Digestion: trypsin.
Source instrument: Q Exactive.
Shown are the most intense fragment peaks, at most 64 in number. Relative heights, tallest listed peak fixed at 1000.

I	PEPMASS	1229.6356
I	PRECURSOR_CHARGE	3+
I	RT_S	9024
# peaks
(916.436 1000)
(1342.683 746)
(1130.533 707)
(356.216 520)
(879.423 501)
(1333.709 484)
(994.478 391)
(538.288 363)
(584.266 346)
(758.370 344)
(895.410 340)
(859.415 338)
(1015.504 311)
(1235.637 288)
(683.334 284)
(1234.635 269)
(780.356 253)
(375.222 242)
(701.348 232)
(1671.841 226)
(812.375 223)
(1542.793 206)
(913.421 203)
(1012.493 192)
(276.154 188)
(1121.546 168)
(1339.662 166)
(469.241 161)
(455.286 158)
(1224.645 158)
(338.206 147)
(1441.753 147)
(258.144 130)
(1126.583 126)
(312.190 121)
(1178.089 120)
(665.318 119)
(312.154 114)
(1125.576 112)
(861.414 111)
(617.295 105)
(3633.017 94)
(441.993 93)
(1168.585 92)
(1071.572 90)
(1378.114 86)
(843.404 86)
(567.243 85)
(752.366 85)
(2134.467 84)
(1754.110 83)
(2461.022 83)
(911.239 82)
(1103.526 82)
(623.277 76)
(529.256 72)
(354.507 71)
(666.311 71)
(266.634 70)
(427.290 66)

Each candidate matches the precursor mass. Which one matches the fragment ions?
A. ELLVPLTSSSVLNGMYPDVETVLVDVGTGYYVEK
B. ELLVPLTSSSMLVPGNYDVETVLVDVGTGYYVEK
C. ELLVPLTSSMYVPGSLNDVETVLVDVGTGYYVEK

C.

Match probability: 0.99
Matched peaks: 916.436 -> y8; 1342.683 -> y12; 1130.533 -> y10; 356.216 -> b3; 1333.709 -> b12; 538.288 -> y4; 584.266 -> int(PGSLND); 758.370 -> y6; 859.415 -> y7; 1015.504 -> y9; 1235.637 -> b11 iso1; 683.334 -> y5-H2O; 1234.635 -> b11; 375.222 -> y3; 701.348 -> y5; 1671.841 -> y15; 1542.793 -> y14; 276.154 -> y2; 469.241 -> int(PGSLN); 455.286 -> b4; 338.206 -> b3-H2O; 1441.753 -> y13; 258.144 -> y2-H2O; 312.190 -> int(PLT); 617.295 -> int(PLTSSM); 1168.585 -> y22-H2O++; 1071.572 -> b10; 427.290 -> a4